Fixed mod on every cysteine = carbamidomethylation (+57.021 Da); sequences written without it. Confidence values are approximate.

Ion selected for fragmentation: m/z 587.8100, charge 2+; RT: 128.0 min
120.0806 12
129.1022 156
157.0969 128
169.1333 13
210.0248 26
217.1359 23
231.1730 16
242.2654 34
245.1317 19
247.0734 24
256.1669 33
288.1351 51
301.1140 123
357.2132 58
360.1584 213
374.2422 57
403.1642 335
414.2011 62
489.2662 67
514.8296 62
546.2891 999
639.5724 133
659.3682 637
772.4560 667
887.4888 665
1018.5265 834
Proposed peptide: [+43.0058]-IMDLLGDQVK, 0.85
PTMs: carbamylation on the N-terminus | Molecular formula: C50H87N13O17S | Monoisotopic mass: 1173.6064 Da | Share of listed intensity explained: 93% | Backbone bonds with an ion: 7 of 9 | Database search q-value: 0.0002 | Organism: Homo sapiens | Observed mass: 1173.605 Da | Order taken from the database: Q8-K10
Peak annotations: {"129.1022": "a1", "157.0969": "b1", "247.0734": "int. MD", "288.1351": "b2", "301.1140": "int. GDQ", "357.2132": "y3-NH3", "360.1584": "int. MDL", "374.2422": "y3", "403.1642": "b3", "414.2011": "int. LGDQ", "489.2662": "y4", "546.2891": "y5", "659.3682": "y6", "772.4560": "y7", "887.4888": "y8", "1018.5265": "y9"}

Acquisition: The sample analysed here came from Homo sapiens. Recorded for this sample: clinical group: ovarian cancer metastasis; extract: ECM enrichment, urea solubilization, trypsin digest. Proteins were cut into peptides with trypsin. For these measurements the instrument was Q Exactive.